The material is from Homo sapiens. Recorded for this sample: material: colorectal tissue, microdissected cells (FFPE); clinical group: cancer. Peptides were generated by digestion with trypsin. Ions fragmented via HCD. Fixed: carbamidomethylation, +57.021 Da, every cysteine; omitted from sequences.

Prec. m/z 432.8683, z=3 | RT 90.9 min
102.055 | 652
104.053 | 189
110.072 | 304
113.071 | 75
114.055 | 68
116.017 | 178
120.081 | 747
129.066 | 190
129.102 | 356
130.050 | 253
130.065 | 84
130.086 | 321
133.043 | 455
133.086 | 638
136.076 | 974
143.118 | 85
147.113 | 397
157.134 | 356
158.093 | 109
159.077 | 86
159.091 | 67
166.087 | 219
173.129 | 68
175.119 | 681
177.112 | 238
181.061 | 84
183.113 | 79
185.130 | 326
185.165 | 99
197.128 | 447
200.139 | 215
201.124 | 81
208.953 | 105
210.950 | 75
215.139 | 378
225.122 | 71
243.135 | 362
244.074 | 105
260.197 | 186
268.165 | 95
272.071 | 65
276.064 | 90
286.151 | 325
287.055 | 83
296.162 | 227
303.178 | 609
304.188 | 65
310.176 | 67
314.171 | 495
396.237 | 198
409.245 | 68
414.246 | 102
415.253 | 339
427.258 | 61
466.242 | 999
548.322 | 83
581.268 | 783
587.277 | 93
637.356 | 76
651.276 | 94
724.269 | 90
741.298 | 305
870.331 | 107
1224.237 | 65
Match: ELALECDYQR
ID confidence: secure
Explained intensity: 53%; Protein: Atypical kinase COQ8A, mitochondrial (COQ8A, Q8NI60); Organism: Homo sapiens; Order taken from the database: E1-L2
Matched peaks:
102.055,a1
133.043,imm(C(cam))
136.076,imm(Y)
157.134,LA-28 internal
158.093,y1-17
175.119,y1
185.130,LA internal
215.139,a2
225.122,b2-18
243.135,b2
276.064,CD internal
286.151,y2-17
296.162,b3-18
303.178,y2
314.171,b3
409.245,b4-18
427.258,b4
466.242,y3
581.268,y4
724.269,y5-17
741.298,y5